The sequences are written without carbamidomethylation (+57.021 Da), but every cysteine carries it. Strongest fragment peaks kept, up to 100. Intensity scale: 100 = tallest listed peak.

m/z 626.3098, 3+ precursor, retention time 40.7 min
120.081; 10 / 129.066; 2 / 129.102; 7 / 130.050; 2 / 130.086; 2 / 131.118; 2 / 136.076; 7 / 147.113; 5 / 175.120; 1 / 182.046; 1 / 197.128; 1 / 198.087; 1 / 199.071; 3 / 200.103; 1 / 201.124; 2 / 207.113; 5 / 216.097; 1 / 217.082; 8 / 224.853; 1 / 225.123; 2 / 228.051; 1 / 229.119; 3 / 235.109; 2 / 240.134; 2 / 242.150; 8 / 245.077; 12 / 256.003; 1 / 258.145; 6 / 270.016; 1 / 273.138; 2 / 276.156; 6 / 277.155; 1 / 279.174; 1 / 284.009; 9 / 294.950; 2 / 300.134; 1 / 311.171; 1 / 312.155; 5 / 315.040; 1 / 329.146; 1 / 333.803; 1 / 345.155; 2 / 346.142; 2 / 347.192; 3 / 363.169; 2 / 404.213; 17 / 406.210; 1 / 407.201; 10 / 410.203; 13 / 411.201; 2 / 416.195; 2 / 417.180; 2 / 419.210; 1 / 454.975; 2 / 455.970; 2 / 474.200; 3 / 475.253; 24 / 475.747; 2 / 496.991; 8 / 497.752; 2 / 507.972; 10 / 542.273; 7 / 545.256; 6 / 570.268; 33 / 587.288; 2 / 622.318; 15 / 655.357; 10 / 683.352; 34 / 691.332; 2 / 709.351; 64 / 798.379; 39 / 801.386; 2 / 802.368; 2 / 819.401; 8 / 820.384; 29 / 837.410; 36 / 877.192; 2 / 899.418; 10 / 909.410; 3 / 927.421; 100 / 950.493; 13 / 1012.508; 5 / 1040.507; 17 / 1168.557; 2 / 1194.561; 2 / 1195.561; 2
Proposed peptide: RSYYLN[Deamidated]EIQSFAGAEK
How sure: 99%
Modifications: deamidation on N6; Mass error: +3.9 ppm; Share of listed intensity explained: 86%; Protein: Speriolin-like protein (SPATC1L, Q9H0A9); Residues: 176-191
What each peak is: Imm-F (120.081) | int. AG (129.066) | y1-H2O (129.102) | y1-NH3 (130.086) | Imm-Y (136.076) | y1 (147.113) | int. QS-H2O (198.087) | int. AGA (200.103) | int. LN[Deamidated]-CO (201.124) | int. SF-CO (207.113) | int. QS (216.097) | int. N[Deamidated]E-CO (217.082) | int. LN[Deamidated] (229.119) | int. SF (235.109) | int. IQ (242.150) | int. N[Deamidated]E (245.077) | y2-H2O (258.145) | y2 (276.156) | int. YL (277.155) | int. AGAE (329.146) | int. QSF-H2O (345.155) | y3 (347.192) | int. QSF (363.169) | y4 (404.213) | b3 (407.201) | y8-H2O(2+) (410.203) | y8(2+) (419.210) | y5 (475.253) | y9(2+) (475.747) | a4 (542.273) | b4 (570.268) | y6 (622.318) | a5 (655.357) | b5 (683.352) | y7-H2O (691.332) | y7 (709.351) | b6 (798.379) | b14(2+) (801.386) | y8-H2O (819.401) | y8-NH3 (820.384) | y8 (837.410) | b7-H2O (909.410) | b7 (927.421) | y9 (950.493) | a8 (1012.508) | b8 (1040.507) | b9 (1168.557) | y11 (1194.561) | y11 M+1 (1195.561)

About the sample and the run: Organism(s): Homo sapiens. For digestion, trypsin was used. Fragmentation technique: HCD.